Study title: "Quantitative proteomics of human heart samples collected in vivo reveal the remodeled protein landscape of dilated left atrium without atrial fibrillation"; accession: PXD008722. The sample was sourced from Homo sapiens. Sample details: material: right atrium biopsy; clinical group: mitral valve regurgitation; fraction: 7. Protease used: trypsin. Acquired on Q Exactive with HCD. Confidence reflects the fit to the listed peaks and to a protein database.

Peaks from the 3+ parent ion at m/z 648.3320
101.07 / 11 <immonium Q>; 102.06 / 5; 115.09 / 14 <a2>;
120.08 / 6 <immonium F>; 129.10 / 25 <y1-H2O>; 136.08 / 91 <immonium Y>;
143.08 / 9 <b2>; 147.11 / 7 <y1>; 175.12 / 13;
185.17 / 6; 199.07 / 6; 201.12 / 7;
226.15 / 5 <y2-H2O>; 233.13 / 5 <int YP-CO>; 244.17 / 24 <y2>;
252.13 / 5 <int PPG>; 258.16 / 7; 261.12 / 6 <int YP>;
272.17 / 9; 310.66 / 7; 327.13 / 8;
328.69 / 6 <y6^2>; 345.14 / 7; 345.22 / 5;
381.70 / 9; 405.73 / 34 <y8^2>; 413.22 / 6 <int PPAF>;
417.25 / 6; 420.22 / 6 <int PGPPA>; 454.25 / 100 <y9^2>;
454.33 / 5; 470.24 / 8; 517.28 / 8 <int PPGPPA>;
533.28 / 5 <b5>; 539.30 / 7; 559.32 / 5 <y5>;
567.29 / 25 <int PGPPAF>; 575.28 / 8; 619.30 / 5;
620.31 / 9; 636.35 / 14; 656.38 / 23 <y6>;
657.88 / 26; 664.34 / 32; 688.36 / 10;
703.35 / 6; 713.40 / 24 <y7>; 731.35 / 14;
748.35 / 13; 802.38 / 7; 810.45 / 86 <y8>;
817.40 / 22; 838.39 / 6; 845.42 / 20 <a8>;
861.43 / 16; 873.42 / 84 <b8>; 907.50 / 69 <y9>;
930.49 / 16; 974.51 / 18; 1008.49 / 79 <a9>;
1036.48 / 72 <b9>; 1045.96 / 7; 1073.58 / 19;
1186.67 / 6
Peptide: AAYARDPQYPPGPPAFPK, probability 0.99
Elemental formula: C92H131N23O24
Calculated monoisotopic mass: 1941.9737 Da
Precursor error: +0.2 ppm
Share of listed intensity explained: 70%
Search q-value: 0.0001
Protein: Titin (TTN, Q8WZ42)
Precursor neutral mass: 1941.974 Da